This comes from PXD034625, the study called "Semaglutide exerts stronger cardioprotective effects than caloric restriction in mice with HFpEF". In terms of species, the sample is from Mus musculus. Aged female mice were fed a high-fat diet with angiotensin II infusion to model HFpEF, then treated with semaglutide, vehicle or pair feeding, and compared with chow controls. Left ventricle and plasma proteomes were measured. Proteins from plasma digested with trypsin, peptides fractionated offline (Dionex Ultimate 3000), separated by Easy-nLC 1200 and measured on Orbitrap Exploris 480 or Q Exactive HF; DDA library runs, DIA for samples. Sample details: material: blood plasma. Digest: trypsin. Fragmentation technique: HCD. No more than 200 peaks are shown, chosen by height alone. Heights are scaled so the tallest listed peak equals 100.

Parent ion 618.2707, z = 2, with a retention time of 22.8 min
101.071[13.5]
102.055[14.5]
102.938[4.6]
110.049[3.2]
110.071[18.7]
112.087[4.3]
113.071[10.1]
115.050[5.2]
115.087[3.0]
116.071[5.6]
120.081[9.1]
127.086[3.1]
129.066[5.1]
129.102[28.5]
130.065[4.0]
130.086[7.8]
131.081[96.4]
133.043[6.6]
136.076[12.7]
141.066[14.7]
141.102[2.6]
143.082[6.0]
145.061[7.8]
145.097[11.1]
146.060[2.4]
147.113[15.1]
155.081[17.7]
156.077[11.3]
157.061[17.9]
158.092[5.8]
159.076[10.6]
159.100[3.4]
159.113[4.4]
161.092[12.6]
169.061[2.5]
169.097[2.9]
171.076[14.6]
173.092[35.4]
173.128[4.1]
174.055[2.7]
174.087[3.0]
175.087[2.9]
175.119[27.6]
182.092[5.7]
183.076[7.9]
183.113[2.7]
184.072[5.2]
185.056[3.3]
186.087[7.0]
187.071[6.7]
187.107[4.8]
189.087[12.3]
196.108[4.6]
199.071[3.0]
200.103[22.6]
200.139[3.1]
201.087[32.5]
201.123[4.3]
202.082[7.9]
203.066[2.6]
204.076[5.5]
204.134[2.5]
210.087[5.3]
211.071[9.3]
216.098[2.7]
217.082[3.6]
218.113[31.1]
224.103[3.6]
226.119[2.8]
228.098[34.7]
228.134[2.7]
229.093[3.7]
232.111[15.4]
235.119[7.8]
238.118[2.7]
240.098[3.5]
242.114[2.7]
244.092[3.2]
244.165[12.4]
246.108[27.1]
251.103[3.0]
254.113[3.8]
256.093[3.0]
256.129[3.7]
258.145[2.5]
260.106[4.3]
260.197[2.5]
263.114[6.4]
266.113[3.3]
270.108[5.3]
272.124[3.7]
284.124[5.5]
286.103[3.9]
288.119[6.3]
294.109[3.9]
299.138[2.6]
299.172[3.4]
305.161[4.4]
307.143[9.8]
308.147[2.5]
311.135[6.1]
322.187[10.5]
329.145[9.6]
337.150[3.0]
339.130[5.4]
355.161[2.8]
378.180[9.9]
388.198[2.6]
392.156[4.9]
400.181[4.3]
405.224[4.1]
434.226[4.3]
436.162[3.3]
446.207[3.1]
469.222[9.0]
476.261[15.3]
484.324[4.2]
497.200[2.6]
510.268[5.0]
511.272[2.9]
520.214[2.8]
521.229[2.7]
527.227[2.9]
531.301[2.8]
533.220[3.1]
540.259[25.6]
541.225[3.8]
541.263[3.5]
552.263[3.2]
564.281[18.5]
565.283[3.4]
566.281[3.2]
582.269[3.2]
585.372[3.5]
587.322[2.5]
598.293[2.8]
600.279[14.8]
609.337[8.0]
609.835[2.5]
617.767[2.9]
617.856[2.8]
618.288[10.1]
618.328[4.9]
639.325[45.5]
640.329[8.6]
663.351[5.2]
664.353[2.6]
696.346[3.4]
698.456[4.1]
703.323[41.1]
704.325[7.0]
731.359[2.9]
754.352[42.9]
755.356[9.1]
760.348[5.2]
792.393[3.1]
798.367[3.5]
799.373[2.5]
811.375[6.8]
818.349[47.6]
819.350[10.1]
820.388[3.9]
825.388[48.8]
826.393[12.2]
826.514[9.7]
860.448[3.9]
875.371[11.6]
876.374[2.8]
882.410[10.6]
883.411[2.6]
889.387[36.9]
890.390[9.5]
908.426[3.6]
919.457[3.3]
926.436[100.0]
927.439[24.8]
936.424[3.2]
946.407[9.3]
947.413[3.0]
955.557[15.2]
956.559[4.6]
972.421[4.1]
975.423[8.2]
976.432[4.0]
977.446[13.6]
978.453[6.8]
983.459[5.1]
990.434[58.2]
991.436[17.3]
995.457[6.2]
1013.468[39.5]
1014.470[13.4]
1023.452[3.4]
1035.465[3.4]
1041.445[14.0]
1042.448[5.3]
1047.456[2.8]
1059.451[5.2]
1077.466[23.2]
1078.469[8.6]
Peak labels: y1 175.119, y2 322.187, y3 469.222, y4 540.259, y5 703.323, y6 818.349, y7 889.387, y8 990.434, y9 1077.466, b1 159.076, b2 246.108, b5 533.220, y1-NH3 158.092, y2-NH3 305.161, y3-CH4SO 405.224, y4-CH4SO 476.261, y5-CH4SO 639.325, y6-CH4SO 754.352, y7-CH4SO 825.388, y8-CH4SO 926.436, y8-H2O 972.421, y9-CH4SO 1013.468, y9-H2O 1059.451, b2-H2O 228.098, b3-H2O 329.145, b4-H2O 400.181, a1 131.081, a2 218.113, internal TAD-H2O 270.108, internal TAD 288.119, immonium R-NH3 112.087, immonium F 120.081, immonium Y 136.076, y4 13C 541.263, y5-CH4SO 13C 640.329, y5 13C 704.325, y6-CH4SO 13C 755.356, y6 13C 819.350, y7-CH4SO 13C 826.393, y7 13C 890.390, y8-CH4SO 13C 927.439, y8 13C 991.436, y9-CH4SO 13C 1014.470, y9 13C 1078.469
Proposed sequence: (cam)-TSTADYAM(ox)FR (0.80)